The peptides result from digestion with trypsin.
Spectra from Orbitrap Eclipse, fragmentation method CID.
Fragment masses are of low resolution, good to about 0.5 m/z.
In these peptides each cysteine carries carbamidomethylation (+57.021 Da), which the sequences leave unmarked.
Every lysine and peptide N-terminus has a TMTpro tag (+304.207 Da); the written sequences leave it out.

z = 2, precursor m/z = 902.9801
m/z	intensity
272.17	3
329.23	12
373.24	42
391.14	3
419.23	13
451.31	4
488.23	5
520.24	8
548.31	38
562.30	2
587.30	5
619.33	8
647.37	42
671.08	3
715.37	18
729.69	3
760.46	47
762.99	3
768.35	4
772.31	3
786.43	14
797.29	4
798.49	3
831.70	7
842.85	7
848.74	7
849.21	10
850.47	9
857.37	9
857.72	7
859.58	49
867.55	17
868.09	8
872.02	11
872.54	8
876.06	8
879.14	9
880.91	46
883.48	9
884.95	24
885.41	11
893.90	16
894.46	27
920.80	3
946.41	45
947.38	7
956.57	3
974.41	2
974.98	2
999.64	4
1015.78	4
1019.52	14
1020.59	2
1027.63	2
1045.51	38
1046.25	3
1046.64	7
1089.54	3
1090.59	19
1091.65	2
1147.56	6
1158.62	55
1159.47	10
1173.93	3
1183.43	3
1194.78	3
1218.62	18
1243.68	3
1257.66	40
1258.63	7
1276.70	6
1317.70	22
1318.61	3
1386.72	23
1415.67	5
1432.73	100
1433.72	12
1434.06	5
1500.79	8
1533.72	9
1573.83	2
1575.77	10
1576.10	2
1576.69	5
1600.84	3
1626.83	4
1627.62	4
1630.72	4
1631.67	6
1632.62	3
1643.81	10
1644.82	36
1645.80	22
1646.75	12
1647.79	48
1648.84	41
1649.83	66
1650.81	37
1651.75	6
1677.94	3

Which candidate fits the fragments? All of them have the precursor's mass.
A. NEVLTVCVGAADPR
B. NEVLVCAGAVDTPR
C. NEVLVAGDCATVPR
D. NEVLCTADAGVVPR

Option B, NEVLVCAGAVDTPR.

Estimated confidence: 99%
What each peak is: y2 272.17; y3 373.24; y4 488.23; y5 587.30; y7 715.37; y8 786.43; y9 946.41; y10 1045.51; y11 1158.62; y12 1257.66; y13 1386.72; b1 419.23; b2 548.31; b3 647.37; b4 760.46; b5 859.58; b6 1019.52; b7 1090.59; b8 1147.56; b9 1218.62; b10 1317.70; b11 1432.73; b12 1533.72; b13 1630.72; y8-H2O 768.35; b11-NH3 1415.67; a2 520.24; a3 619.33; precursor-H2O(2+) 893.90; y9 M+1 947.38; b6 M+1 1020.59; b7 M+1 1091.65; y11 M+1 1159.47; y12 M+1 1258.63; b10 M+1 1318.61; b11 M+1 1433.72